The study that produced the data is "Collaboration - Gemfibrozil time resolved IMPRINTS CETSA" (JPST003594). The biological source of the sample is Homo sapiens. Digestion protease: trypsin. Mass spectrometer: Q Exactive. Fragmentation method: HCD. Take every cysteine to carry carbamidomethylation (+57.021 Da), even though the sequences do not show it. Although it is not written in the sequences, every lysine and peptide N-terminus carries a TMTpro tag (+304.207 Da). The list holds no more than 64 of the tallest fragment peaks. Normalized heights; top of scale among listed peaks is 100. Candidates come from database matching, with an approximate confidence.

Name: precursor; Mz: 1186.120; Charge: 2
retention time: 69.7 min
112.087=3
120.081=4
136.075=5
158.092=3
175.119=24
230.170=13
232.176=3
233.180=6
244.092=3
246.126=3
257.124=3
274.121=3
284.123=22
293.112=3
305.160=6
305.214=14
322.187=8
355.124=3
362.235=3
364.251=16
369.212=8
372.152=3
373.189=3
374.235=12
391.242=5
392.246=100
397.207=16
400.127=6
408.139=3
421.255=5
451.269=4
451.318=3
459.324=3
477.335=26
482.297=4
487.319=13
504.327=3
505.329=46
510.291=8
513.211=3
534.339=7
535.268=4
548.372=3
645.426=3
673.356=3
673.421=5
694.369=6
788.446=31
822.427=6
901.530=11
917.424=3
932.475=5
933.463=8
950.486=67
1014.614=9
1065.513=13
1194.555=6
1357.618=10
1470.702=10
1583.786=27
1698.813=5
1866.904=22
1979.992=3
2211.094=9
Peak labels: 175.12 = y1 | 322.19 = y2 | 421.26 = y3 | 534.34 = y4 | 694.37 = y5 | 822.43 = y6 | 950.49 = y7 | 1065.51 = y8 | 1194.56 = y9 | 1357.62 = y10 | 1470.70 = y11 | 1583.79 = y12 | 1698.81 = y13 | 1866.90 = y15 | 1979.99 = y16 | 392.25 = b1 | 505.33 = b2 | 673.42 = b4 | 788.45 = b5 | 901.53 = b6 | 1014.61 = b7 | 158.09 = y1-17 | 305.16 = y2-17 | 933.46 = y7-17 | 487.32 = b2-18 | 364.25 = a1 | 477.34 = a2 | 645.43 = a4 | 244.09 = internal DQ | 246.13 = internal CL-28 | 257.12 = internal QQ | 274.12 = internal CL | 284.12 = internal PAD | 293.11 = internal YE | 372.15 = internal DQQ | 373.19 = internal CLV | 397.21 = internal LPAD | 408.14 = internal YED | 510.29 = internal PADIL | 673.36 = internal PADILY | 112.09 = Imm-R-17 | 120.08 = Imm-F | 136.08 = Imm-Y | 305.21 = whole tag
Candidate peptides:
1. SLPADILYEDQQCLVFR (99%)
Modifications: only the fixed ones
Cleavages seen: 15 of 16
Protein's organism: Homo sapiens
Neutral mass: 2370.225 Da
Order not fixed by the main ion series: P3-A4